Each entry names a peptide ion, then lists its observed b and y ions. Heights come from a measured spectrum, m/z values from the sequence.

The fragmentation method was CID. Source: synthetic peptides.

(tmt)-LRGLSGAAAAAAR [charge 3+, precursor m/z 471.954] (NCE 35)
175.119 20 y1
230.137 5 y5 2+
246.156 1 y2
250.181 11 b2 2+
265.656 3 y6 2+
278.692 4 b3 2+
301.174 2 y7 2+
317.193 8 y3
329.685 1 y8 2+
335.234 3 b4 2+
343.254 5 b1
378.750 8 b5 2+
388.230 25 y4
407.261 10 b6 2+
429.743 8 y10 2+
442.779 18 b7 2+
458.254 33 y11 2+
459.267 45 y5
478.298 18 b8 2+
513.817 65 b9 2+
530.305 27 y6
536.305 4 y12 2+
549.335 100 b10 2+
556.377 1 b3
584.854 100 b11 2+
601.342 7 y7
620.372 36 b12 2+
658.363 13 y8
669.461 1 b4
745.395 4 y9
813.514 2 b6
884.552 3 b7
915.501 3 y11

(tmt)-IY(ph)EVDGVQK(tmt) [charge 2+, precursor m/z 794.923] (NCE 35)
343.254 6 b1
376.276 19 y1
504.334 21 y2
586.284 5 b2
603.403 5 y3
623.800 1 y8 2+
660.424 91 y4
715.327 15 b3
775.451 13 y5
814.395 11 b4
874.520 11 y6
929.422 100 b5
986.443 5 b6
1003.562 4 y7
1085.512 16 b7
1213.570 11 b8
1246.592 10 y8

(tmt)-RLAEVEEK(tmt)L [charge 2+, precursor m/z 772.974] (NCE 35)
386.271 21 b1
464.277 1 b6 2+
488.282 3 y6 2+
489.360 67 y2
499.355 7 b2
528.798 13 b7 2+
570.393 17 b3
618.402 53 y3
699.435 75 b4
707.427 100 b8 2+
747.445 19 y4
798.503 9 b5
846.513 67 y5
927.546 54 b6
975.556 10 y6
1046.593 22 y7
1056.589 55 b7
1159.677 47 y8

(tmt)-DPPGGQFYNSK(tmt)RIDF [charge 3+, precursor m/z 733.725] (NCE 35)
345.197 23 b1
442.250 1 b2
653.346 1 b5
709.885 2 y9 2+
773.914 1 y10 2+
781.404 4 b6
830.936 6 y12 2+
879.462 7 y13 2+
928.473 100 b7
1091.536 1 b8

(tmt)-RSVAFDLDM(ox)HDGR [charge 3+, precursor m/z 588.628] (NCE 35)
232.140 6 y2
347.167 3 y3
430.190 2 y7 2+
453.256 13 b6 2+
473.303 1 b2
484.226 2 y4
487.703 1 y8 2+
509.798 2 b7 2+
561.238 13 y9 2+
567.311 100 b8 2+
572.372 5 b3
631.262 3 y5
746.289 1 y6
766.872 9 b11 2+
795.383 3 b12 2+
859.373 3 y7
905.504 1 b6
1018.588 2 b7

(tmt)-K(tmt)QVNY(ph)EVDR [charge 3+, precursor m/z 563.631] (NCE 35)
175.119 8 y1
290.146 2 y2
294.218 5 b1 2+
358.247 10 b2 2+
389.214 4 y3
407.781 10 b3 2+
464.803 8 b4 2+
518.257 2 y4
551.732 29 y8 2+
586.318 5 b5 2+
587.428 3 b1
650.839 18 b6 2+
700.373 18 b7 2+
715.487 1 b2
757.886 100 b8 2+
761.287 2 y5
875.329 6 y6
974.398 3 y7

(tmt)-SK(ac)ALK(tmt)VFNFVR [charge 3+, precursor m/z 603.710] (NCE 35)
175.119 6 y1
274.187 2 y2
317.202 3 b1
421.256 3 y3
487.308 6 b2
514.847 30 b5 2+
535.299 4 y4
558.345 8 b3
564.381 50 b6 2+
569.850 9 y7 2+
626.392 9 y8 2+
637.915 15 b7 2+
661.911 13 y9 2+
671.429 5 b4
682.367 11 y5
694.937 75 b8 2+
746.964 20 y10 2+
768.471 100 b9 2+
781.436 11 y6
818.005 90 b10 2+

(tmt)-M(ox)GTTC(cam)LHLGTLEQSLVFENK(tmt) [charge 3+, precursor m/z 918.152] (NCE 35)
376.276 27 y1
377.206 8 b1
489.795 5 y6 2+
490.319 19 y2
523.752 19 b7 2+
580.294 16 b8 2+
608.804 8 b9 2+
619.361 27 y3
636.322 5 b4
659.328 14 b10 2+
661.861 8 y9 2+
715.870 11 b11 2+
718.403 8 y10 2+
766.430 95 y4
768.927 14 y11 2+
780.392 41 b12 2+
796.353 8 b5
797.438 8 y12 2+
844.421 59 b13 2+
853.980 32 y13 2+
865.498 73 y5
887.937 46 b14 2+
922.509 3 y14 2+
944.479 32 b15 2+
978.582 24 y6
994.013 100 b16 2+
1046.496 16 b7
1059.067 5 y16 2+
1065.614 32 y7
1067.547 32 b17 2+
1109.591 3 y17 2+
1132.069 27 b18 2+
1159.580 8 b8
1160.114 8 y18 2+
1189.090 11 b19 2+
1193.673 16 y8
1322.715 16 y9
1435.799 8 y10
1536.847 3 y11
1593.869 8 y12
1706.953 3 y13

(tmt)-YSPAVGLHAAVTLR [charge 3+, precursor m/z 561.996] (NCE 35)
175.119 6 y1
280.182 2 y5 2+
288.203 6 y2
384.230 72 y7 2+
389.251 15 y3
393.234 4 b1
440.772 6 y8 2+
469.283 18 y9 2+
480.266 7 b2
488.319 17 y4
518.817 13 y10 2+
527.798 67 b8 2+
554.335 3 y11 2+
559.356 1 y5
598.835 20 b10 2+
602.862 4 y12 2+
630.393 100 y6
646.378 2 y13 2+
648.355 40 b4
698.893 7 b12 2+
747.424 20 b5
755.435 6 b13 2+
767.452 47 y7
804.445 41 b6
880.536 3 y8
917.529 66 b7
937.558 8 y9

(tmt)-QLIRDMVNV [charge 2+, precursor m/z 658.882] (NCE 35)
232.129 2 y2
358.229 8 b1
370.753 5 b4 2+
428.266 45 b5 2+
462.238 1 y4
471.313 7 b2
480.271 2 y8 2+
493.786 9 b6 2+
543.321 19 b7 2+
577.265 1 y5
584.397 7 b3
600.342 100 b8 2+
733.366 3 y6
740.498 1 b4
846.450 5 y7
855.525 4 b5
959.534 9 y8
986.565 3 b6
1085.634 6 b7
1199.677 1 b8

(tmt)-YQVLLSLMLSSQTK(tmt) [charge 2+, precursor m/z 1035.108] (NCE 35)
376.276 26 y1
393.234 15 b1
477.323 19 y2
521.292 41 b2
568.831 4 y8 2+
605.382 15 y3
620.361 57 b3
668.889 11 y10 2+
692.414 33 y4
733.445 100 b4
779.446 70 y5
838.995 15 y13 2+
846.529 70 b5
892.530 65 y6
933.561 72 b6
1023.571 43 y7
1046.645 22 b7
1136.655 65 y8
1177.685 39 b8
1223.687 81 y9
1290.769 22 b9
1336.771 48 y10
1377.801 20 b10
1449.855 48 y11
1464.833 4 b11
1548.923 11 y12
1592.892 6 b12
1676.982 7 y13
1693.940 24 b13

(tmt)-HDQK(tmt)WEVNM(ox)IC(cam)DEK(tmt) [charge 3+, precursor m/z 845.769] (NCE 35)
376.276 71 y1
482.256 71 b2
505.318 71 y2
577.330 29 b5 2+
620.345 29 y3
641.851 100 b6 2+
691.385 43 b7 2+
691.828 29 y9 2+
748.407 57 b8 2+
780.376 71 y4
821.924 43 b9 2+
878.466 43 b10 2+
893.460 29 y5
1015.995 86 b12 2+
1027.526 71 y12 2+
1040.495 14 y6
1080.516 14 b13 2+
1153.652 29 b5
1154.538 14 y7

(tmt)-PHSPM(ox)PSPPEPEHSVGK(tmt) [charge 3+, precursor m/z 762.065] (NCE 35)
324.687 4 b4 2+
376.276 4 y1
378.732 7 y5 2+
398.205 6 b5 2+
433.297 15 y2
446.731 4 b6 2+
464.282 6 b2
490.247 4 b7 2+
491.780 21 y7 2+
532.366 13 y3
538.773 2 b8 2+
551.314 13 b3
556.301 1 y8 2+
587.300 3 b9 2+
604.827 3 y9 2+
619.398 23 y4
648.367 2 b4
651.821 9 b10 2+
653.354 100 y10 2+
696.870 3 y11 2+
700.348 3 b11 2+
745.396 18 y12 2+
795.402 9 b5
818.914 3 y13 2+
833.398 11 b13 2+
867.440 11 y14 2+
876.914 3 b14 2+
885.499 5 y6
910.956 4 y15 2+
926.448 4 b15 2+
979.487 20 b7
982.552 18 y7
1111.594 2 y8
1208.647 6 y9
1302.635 9 b10
1305.700 8 y10
1528.730 1 b12

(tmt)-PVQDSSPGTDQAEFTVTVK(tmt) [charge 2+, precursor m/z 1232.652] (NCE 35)
376.276 18 y1
426.291 12 b2
475.344 12 y2
554.350 15 b3
576.392 41 y3
669.377 100 b4
675.460 17 y4
734.398 2 y11 2+
756.409 21 b5
776.508 20 y5
811.435 2 y13 2+
843.441 77 b6
898.467 1 y15 2+
923.576 21 y6
940.494 5 b7
997.515 6 b8
1020.010 2 y17 2+
1052.619 12 y7
1098.563 9 b9
1123.656 14 y8
1213.590 63 b10
1251.715 43 y9
1341.648 13 b11
1366.742 10 y10
1412.686 12 b12
1467.789 6 y11
1524.811 8 y12
1541.728 19 b13
1621.864 74 y13
1688.797 9 b14
1708.896 11 y14
1789.844 4 b15
1795.927 49 y15
1888.913 17 b16
1910.954 8 y16
1989.960 8 b17